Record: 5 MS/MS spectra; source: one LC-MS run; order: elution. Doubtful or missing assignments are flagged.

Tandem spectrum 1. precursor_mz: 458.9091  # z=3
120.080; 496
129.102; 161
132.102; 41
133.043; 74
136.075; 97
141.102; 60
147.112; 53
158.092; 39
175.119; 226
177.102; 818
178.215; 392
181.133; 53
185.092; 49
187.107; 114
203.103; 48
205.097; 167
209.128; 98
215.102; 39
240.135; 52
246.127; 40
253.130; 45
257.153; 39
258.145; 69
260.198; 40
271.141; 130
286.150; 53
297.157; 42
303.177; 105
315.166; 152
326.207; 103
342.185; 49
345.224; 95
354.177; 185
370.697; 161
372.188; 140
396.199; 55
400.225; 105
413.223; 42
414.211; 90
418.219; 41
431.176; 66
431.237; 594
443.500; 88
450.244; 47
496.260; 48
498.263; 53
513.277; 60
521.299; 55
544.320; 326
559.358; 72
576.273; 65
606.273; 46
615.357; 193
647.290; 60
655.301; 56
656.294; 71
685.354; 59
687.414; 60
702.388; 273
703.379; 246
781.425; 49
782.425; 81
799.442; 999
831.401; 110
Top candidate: GFEK[GG]PSAIQQR (99%)
Calculated mass: 1373.7052 Da
Observed mass: 1373.705 Da
Order not fixed by the main ion series: G1-F2
Peak identities: 120.080 immonium F, 158.092 y1-NH3, 175.119 y1, 177.102 a2, 185.092 internal PS, 205.097 b2, 286.150 y2-NH3, 303.177 y2, 354.177 internal EK[GG]-H2O, 372.188 internal EK[GG], 400.225 y7++, 413.223 y3-H2O, 414.211 y3-NH3, 431.237 y3, 498.263 internal K[GG]PSA, 521.299 y8++, 544.320 y4, 576.273 b4, 615.357 y5, 685.354 y6-NH3, 702.388 y6, 781.425 y7-H2O, 782.425 y7-NH3, 799.442 y7, 831.401 b7

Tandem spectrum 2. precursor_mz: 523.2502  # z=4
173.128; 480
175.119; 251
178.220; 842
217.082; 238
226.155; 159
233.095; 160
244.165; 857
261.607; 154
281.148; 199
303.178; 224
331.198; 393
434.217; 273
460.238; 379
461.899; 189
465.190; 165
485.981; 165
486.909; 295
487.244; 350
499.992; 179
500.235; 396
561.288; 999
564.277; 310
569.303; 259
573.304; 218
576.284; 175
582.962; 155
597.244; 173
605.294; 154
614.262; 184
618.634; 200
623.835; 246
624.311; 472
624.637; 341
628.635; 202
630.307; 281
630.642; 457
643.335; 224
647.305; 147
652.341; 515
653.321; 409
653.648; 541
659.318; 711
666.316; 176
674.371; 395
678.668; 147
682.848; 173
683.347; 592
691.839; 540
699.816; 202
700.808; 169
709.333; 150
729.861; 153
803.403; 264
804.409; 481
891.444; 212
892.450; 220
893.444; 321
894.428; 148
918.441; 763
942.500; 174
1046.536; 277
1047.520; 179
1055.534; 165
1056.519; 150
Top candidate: GGSGSHNW[Trp->Kynurenin]GTVKDELTESPK (90%)
Calculated mass: 2088.9712 Da
Observed mass: 2088.972 Da
Order not fixed by the main ion series: G4-H6, P19-K20
Peak identities: 226.155 y2-H2O, 233.095 b6-H2O++, 244.165 y2, 281.148 y5++, 331.198 y3, 460.238 y4, 465.190 b6-H2O, 561.288 y5, 573.304 y10++, 597.244 b7, 623.835 y11++, 630.307 y17+++, 630.642 y17+++ isotope, 643.335 y12-H2O++, 652.341 y12++, 659.318 y18+++, 674.371 y6, 803.403 y7, 804.409 y14++, 918.441 y8, 1046.536 y9

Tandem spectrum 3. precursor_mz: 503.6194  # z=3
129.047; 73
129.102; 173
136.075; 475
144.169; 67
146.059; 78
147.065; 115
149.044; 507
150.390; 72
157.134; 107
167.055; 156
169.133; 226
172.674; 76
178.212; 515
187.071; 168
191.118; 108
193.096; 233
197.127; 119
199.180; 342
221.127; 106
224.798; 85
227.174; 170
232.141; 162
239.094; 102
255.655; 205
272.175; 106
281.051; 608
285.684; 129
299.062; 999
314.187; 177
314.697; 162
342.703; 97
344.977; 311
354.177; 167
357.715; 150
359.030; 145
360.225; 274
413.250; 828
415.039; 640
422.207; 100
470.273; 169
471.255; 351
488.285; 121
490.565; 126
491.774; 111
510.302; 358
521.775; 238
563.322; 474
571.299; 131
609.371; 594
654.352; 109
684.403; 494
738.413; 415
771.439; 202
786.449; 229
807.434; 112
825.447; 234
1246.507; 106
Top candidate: K[GG]AVPVESPVQK[GG]V (90%)
Calculated mass: 1507.8358 Da
Observed mass: 1507.836 Da
Order not fixed by the main ion series: K1-V3, P8-V9, K11-V12
Peak identities: 255.655 b4++, 342.703 y5++, 360.225 y2, 413.250 b3, 470.273 y3-H2O, 471.255 y3-NH3, 488.285 y3, 510.302 b4, 609.371 b5, 684.403 y5, 738.413 b6, 771.439 y6, 807.434 b7-H2O, 825.447 b7

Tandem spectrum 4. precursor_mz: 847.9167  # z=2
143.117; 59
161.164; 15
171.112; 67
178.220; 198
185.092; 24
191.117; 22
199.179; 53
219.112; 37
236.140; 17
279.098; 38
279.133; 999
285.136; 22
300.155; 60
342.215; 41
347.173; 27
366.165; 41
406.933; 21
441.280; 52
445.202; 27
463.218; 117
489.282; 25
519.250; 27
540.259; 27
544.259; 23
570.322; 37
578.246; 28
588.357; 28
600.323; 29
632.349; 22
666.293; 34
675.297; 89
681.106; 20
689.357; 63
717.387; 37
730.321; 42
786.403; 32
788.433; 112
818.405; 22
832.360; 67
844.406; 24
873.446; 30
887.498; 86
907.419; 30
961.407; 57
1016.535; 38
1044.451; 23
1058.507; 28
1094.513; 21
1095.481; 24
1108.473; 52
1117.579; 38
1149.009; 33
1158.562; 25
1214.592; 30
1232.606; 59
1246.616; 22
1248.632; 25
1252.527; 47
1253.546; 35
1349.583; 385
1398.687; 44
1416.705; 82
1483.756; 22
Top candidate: AVEFK[GG]VVETDPSPY (99%)
Calculated mass: 1693.8199 Da
Observed mass: 1693.819 Da
Order not fixed by the main ion series: A1-V2, P13-Y14
Peak identities: 143.117 a2, 171.112 b2, 185.092 internal PS, 279.133 y2, 300.155 b3, 342.215 internal K[GG]V, 366.165 y3, 441.280 internal K[GG]VV, 445.202 y4-H2O, 463.218 y4, 489.282 internal FK[GG]V, 570.322 internal K[GG]VVE, 578.246 y5, 689.357 b5, 788.433 b6, 887.498 b7, 907.419 y8, 1016.535 b8, 1117.579 b9, 1214.592 b10-H2O, 1232.606 b10, 1248.632 y10, 1398.687 b12-H2O, 1416.705 b12

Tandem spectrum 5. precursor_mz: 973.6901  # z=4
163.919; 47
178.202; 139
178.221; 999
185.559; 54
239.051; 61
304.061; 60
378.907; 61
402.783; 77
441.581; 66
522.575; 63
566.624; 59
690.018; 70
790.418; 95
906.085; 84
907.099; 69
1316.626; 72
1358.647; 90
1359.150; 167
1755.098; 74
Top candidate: QYDAYGSAGFDPGASGSQHSYWK[GG]GGPTVDPEELFR picked at isotope +1 (60%)
Observed mass: 3890.731 Da (M+1 peak)
Peak identities: 790.418 y6, 906.085 y24+++, 1316.626 y12, 1358.647 y24++, 1359.150 y24++ isotope

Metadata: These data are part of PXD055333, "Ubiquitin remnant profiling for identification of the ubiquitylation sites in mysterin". Taxonomy: Homo sapiens. Recorded for this sample: strain: HEK293T; material: cells; genotype: mysterin ATPase mutant (K2426A/K2775A) overexpression; extract: K-ε-GG ubiquitin remnant peptide enrichment. Digest: trypsin. Instrument: Orbitrap Fusion Lumos, HCD.